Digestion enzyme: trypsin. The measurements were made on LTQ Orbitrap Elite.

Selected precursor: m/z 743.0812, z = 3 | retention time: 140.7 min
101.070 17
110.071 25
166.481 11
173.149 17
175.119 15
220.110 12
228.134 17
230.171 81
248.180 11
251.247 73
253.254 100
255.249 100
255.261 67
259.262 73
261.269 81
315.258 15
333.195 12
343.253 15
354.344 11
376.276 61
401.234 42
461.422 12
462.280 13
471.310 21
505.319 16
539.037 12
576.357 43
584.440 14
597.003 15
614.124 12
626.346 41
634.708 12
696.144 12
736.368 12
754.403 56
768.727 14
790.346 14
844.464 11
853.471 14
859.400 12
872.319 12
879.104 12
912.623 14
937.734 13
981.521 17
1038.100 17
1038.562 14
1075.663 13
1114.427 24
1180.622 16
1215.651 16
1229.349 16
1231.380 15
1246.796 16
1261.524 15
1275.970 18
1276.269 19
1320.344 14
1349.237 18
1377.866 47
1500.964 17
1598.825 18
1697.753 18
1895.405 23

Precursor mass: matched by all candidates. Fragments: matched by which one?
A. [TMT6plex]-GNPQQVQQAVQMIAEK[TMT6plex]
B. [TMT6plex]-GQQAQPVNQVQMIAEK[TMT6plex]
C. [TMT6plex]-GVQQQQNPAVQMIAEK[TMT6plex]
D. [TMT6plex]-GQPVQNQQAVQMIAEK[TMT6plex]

A fits best. The counts of b and y ions that match are 9 for A, 4 for B, 4 for C and 6 for D.

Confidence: confident, 99%
Peaks accounted for: 230.171 (cleaved tag) | 376.276 (y1+) | 754.403 (b5+) | 576.357 (y3+) | 401.234 (b2+) | 626.346 (b4+) | 101.070 (immonium Q) | 981.521 (b7+) | 1180.622 (b9+) | 505.319 (y2+) | 853.471 (b6+)